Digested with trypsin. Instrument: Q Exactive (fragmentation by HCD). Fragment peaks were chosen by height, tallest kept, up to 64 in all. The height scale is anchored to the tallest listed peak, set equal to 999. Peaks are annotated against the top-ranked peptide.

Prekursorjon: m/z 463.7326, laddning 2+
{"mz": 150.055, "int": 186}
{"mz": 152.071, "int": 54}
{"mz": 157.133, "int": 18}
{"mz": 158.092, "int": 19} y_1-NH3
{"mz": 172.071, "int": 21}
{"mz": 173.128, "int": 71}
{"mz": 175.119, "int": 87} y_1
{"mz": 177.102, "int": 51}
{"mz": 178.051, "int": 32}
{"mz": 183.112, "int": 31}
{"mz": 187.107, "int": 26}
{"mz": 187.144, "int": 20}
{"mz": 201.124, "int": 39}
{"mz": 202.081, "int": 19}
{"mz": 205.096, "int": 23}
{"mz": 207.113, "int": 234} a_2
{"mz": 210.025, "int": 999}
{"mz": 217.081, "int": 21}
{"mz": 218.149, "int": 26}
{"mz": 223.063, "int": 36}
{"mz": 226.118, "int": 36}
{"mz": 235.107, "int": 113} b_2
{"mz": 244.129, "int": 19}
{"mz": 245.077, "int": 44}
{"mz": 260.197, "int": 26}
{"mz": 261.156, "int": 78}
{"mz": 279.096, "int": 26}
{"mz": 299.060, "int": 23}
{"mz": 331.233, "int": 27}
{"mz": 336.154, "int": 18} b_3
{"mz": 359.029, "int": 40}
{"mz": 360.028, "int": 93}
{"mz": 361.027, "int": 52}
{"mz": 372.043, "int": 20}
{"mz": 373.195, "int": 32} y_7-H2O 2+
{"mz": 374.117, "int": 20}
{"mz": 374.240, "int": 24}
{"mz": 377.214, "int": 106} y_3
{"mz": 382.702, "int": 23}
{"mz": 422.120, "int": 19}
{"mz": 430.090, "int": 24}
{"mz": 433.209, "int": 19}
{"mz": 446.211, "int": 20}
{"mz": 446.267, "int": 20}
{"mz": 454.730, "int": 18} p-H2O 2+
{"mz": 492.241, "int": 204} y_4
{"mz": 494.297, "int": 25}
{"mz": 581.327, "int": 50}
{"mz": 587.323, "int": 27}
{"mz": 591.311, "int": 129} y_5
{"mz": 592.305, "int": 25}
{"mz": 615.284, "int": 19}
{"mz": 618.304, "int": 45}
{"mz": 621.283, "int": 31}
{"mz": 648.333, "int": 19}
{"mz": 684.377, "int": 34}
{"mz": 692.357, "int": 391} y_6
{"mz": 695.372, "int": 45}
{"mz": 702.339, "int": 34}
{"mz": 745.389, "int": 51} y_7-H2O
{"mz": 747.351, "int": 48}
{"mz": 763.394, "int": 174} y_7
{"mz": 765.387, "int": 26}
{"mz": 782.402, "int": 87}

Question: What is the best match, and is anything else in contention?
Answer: YATVDTTR
Conf.: 99%
Next best: nothing close

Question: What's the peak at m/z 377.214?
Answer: The peak at m/z 377.214 belongs to y_3, i.e. the last 3 residues (TTR), charge 1+.

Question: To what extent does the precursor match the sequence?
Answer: The m/z calculates to 463.7325, so the error is +0.1 ppm.